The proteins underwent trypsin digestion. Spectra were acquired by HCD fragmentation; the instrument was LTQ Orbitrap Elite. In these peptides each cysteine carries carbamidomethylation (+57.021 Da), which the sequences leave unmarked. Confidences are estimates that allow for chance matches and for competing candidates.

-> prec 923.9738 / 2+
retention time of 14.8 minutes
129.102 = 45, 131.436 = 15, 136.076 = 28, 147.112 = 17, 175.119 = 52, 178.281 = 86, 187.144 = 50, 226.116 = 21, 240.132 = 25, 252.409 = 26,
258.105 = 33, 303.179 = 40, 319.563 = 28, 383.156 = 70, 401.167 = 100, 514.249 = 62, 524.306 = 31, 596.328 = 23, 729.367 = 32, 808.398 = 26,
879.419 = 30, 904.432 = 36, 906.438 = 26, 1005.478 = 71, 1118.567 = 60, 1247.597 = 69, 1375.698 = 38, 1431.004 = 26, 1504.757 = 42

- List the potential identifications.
  TLQEKELTCQALEQR
Certainty: 0.99

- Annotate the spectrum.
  {"175.119": "y1", "303.179": "y2", "904.432": "y7", "1005.478": "y8", "1118.567": "y9", "1247.597": "y10", "1375.698": "y11", "1504.757": "y12", "729.367": "b6", "808.398": "y13-NH3++", "187.144": "a2"}

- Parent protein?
  Golgin subfamily A member 4 (Golga4, Q91VW5), residues 1852 to 1866.

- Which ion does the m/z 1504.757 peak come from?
  You are looking at y12 at m/z 1504.757, which corresponds to the last 12 residues (EKELTCQALEQR), charge 1+.

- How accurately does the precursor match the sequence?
  Since the calculated m/z is 923.9700, the error works out to +4.1 ppm.

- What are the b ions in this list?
  b6.